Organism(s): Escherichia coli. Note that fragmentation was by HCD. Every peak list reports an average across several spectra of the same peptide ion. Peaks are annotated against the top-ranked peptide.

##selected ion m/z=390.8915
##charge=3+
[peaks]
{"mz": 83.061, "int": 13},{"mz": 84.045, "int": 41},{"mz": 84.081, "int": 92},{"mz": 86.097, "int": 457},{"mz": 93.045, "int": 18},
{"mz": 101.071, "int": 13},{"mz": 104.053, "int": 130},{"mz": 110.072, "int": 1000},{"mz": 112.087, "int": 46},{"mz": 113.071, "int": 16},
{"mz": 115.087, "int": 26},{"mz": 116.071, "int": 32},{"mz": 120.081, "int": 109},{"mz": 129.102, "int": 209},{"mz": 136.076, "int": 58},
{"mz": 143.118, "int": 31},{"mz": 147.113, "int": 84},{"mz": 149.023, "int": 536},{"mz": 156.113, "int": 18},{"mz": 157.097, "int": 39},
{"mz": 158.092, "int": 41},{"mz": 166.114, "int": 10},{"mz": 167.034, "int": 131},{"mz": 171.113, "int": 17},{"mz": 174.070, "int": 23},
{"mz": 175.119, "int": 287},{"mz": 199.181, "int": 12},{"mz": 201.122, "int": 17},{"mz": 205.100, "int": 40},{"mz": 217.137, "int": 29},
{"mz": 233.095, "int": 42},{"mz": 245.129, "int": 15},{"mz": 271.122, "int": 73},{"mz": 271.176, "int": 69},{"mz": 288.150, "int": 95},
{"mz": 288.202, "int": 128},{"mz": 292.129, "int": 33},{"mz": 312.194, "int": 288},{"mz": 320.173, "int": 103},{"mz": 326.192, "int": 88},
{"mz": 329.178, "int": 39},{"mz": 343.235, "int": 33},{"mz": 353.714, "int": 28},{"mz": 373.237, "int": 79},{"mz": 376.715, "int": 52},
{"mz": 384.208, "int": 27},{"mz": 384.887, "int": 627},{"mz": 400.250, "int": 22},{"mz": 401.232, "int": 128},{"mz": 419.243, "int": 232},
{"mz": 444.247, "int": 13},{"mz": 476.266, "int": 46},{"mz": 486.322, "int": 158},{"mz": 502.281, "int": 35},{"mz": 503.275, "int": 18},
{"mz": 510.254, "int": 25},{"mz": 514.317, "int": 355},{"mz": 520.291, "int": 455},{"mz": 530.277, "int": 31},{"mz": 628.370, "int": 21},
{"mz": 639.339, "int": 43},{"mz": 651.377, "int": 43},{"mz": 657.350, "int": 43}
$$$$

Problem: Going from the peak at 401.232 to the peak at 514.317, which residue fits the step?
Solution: Delta = 113.085; match: leucine or isoleucine (L/I) (residue mass 113.084).

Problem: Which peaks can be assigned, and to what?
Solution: 86.097 = immonium L/I, 104.053 = immonium M, 110.072 = immonium H, 112.087 = immonium R-NH3, 158.092 = y1-NH3, 175.119 = y1, 201.122 = b3^2, 205.100 = int TM-CO, 217.137 = int ML-CO, 233.095 = int TM, 245.129 = int ML, 271.122 = b2-NH3, 271.176 = y2-NH3, 288.150 = b2, 288.202 = y2, 320.173 = y5-H2O^2, 326.192 = b5^2, 329.178 = y5^2, 373.237 = a3, 376.715 = b6^2, 384.208 = b3-NH3, 384.887 = parent-H2O^3, 401.232 = b3, 419.243 = y3, 486.322 = a4, 502.281 = y4-H2O, 514.317 = b4, 520.291 = y4, 639.339 = y5-H2O, 651.377 = b5, 657.350 = y5

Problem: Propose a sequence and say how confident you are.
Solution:
  MRLLHTMLR [99%]